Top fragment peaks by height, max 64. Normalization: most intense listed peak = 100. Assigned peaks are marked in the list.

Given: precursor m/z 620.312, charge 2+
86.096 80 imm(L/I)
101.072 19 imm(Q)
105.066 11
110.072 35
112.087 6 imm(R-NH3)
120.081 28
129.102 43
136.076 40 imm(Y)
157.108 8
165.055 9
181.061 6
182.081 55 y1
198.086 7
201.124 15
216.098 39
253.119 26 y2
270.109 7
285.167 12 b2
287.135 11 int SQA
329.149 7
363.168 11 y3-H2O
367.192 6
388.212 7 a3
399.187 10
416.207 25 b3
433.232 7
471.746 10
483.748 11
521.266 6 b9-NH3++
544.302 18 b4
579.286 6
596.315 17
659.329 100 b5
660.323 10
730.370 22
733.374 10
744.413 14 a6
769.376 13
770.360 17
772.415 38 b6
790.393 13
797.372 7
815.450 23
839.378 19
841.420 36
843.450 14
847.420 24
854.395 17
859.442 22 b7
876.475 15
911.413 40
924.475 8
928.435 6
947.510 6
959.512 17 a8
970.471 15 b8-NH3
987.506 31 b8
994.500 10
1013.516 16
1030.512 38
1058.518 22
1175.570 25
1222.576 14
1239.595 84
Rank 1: RQMKDISQAY
ID confidence: very high, 99%
Modified residues: none | Cleavages seen: 8 of 9 | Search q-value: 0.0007 | Protein's organism: Homo sapiens | Observed mass: 1238.609 Da | Residues whose order the peaks leave open: R1-Q2

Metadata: Material from Homo sapiens was analysed. A protease was not used on the sample before the peptides were measured. The instrument used was orbitrap.